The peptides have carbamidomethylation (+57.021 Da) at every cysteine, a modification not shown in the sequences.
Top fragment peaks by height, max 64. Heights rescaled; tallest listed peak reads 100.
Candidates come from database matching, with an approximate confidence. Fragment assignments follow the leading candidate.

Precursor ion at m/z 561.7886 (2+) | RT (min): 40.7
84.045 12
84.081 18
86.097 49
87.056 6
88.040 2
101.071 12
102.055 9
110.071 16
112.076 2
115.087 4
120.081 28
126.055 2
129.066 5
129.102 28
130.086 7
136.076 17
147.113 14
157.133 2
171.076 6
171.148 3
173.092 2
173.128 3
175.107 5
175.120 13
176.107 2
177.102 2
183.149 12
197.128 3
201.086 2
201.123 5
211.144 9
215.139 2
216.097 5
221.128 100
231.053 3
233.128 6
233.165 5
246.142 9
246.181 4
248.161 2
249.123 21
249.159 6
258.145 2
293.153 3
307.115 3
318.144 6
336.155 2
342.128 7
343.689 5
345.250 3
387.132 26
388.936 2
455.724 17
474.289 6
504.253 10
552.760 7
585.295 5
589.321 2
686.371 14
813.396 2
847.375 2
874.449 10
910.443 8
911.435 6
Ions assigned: {"immonium E-H2O": 84.045, "immonium K-NH3": 84.081, "immonium E": 102.055, "immonium F": 120.081, "y(1)-H2O": 129.102, "y(1)-NH3": 130.086, "y(1)": 147.113, "a(2)": 221.128, "y(2)": 246.181, "b(2)": 249.123, "b(3)-H2O": 318.144, "b(3)": 336.155, "internal PN(deam)E": 342.128, "y(6)++": 343.689, "y(3)": 345.250, "y(4)": 474.289, "y(5)": 589.321, "y(6)": 686.371, "y(8)": 874.449}
Sequence: TFSTPN(deam)EVVK
Certainty: confident, 99%
Formula: C50H79N11O18
Calculated mass: 1121.5605 Da
Mass error: +2.0 ppm
Species: Homo sapiens
Precursor neutral mass: 1121.563 Da
Residues whose order the peaks leave open: T1-F2

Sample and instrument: Sample organism: Homo sapiens. Sample conditions: strain: SNU175. Proteolytic enzyme: trypsin. The method of fragmentation was HCD.